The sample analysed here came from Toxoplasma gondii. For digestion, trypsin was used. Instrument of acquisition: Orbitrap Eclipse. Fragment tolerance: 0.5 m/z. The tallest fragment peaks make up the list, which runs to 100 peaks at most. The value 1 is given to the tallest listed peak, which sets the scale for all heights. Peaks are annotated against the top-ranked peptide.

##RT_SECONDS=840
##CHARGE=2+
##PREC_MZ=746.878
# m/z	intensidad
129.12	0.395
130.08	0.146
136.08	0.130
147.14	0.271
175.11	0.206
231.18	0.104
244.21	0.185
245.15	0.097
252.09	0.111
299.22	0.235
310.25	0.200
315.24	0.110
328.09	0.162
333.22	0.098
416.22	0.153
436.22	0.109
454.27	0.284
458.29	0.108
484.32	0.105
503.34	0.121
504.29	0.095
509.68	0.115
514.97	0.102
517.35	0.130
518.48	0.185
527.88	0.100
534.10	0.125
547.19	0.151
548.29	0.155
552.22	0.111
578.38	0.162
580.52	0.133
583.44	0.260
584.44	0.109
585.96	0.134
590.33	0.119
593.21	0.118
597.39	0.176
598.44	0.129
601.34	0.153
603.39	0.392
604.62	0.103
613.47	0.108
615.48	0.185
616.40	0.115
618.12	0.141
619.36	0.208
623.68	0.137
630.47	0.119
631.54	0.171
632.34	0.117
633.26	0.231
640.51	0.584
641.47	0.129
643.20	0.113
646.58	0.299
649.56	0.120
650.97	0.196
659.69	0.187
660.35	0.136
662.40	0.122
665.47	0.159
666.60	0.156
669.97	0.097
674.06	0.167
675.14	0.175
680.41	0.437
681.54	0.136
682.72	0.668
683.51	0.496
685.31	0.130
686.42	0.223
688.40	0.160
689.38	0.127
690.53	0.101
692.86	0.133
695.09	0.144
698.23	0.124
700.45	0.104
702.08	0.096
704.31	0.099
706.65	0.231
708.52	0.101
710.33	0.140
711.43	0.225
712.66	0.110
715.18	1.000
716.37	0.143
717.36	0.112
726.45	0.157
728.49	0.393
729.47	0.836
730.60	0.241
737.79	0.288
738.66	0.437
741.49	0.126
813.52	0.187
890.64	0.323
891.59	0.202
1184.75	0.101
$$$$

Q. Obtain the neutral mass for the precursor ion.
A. Mass (neutral) 1491.741 Da, computed as (m/z − 1.00728) × 2.

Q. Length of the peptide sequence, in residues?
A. It contains 13 residues.

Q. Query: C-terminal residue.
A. K = lysine.

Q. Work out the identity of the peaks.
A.
- 129.12: y1-H2O
- 136.08: immonium Y
- 147.14: y1
- 310.25: y2
- 315.24: b3
- 458.29: b4-NH3
- 583.44: y5
- 584.44: y5 M+1
- 603.39: b5
- 680.41: y6
- 681.54: y6 M+1
- 682.72: y12++
- 700.45: b6
- 813.52: b7
- 890.64: y8
- 891.59: y8 M+1

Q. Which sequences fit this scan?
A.
1) KGEC[Carbamidomethyl]KPLPGSEYK - 99%

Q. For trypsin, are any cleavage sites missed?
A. 1 missed: after K1.

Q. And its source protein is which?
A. Microneme protein MIC7 (MIC7, A0A125YX17), residues 225 to 237.

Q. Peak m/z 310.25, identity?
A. The peak at m/z 310.25 is the ion y2, which here means the last 2 residues (YK), charge 1+.

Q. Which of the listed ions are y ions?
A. y1, y2, y5, y6, y8 and y12.